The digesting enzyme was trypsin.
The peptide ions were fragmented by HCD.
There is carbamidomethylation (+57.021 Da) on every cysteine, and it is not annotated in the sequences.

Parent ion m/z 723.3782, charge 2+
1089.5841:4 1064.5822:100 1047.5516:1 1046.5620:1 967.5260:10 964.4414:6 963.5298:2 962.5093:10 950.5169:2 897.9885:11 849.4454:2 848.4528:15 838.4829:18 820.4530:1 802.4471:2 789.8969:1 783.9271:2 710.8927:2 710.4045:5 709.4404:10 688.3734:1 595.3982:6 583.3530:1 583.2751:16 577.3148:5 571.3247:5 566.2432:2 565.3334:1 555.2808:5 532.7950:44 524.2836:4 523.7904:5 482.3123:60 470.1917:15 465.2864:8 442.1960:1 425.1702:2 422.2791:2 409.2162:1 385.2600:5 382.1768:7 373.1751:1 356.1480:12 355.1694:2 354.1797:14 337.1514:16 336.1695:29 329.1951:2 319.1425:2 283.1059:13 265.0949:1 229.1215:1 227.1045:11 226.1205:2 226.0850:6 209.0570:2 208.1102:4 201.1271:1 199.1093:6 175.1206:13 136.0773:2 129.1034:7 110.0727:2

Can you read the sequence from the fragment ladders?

The neutral mass of the precursor (m/z 723.3782, 2+) is 1444.742 Da.

y series from the C-terminal end, starting value H2O + H+ (19.018):
y1 175.1206: +156.1028 = R
y3 385.2600: +210.1394 = a mass that would fit L/I + P
y4 482.3123: +97.0523 = P
y5 595.3982: +113.0859 = L/I
y6 709.4404: +114.0422 = N
y7 838.4829: +129.0425 = E
y8 967.5260: +129.0431 = E
y9 1064.5822: +97.0562 = P
MH+ - last y ion: 381.17 = an open gap

b ladder, starting at 1.007 for a proton, read from the N-terminus:
b? 226.0850: +225.0777 = an open gap
b? 283.1059: +57.0209 = G
b? 382.1768: +99.0709 = V
b? 964.4414: +582.2646 = an open gap

Together the steps give <gap 225.0777>GVPEENLP<gap 210.1394>R, with each open stretch written as its mass. L is written for L/I.

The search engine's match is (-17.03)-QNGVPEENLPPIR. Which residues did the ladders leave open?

- (-17.03)-QN: calculated 225.075, observed 225.0777
- PI: calculated 210.137, observed 210.1394
Total: 1444.731 Da calculated, 1444.742 Da from the precursor.

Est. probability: 0.99
Peak labels:
y1: 175.12
int(PE-CO): 199.11
b2-NH3: 209.06
b2: 226.09
int(PE): 227.10
b3-H2O: 265.09
b3: 283.11
a4: 354.18
int(PEE): 356.15
b4: 382.18
y3: 385.26
y4-NH3: 465.29
int(PEEN): 470.19
y4: 482.31
y9-H2O²⁺: 523.79
y9-NH3²⁺: 524.28
y9²⁺: 532.80
int(PEENL): 583.28
y5: 595.40
y6: 709.44
y7: 838.48
b9: 964.44
y8: 967.53
y9-H2O: 1046.56
y9-NH3: 1047.55
y9: 1064.58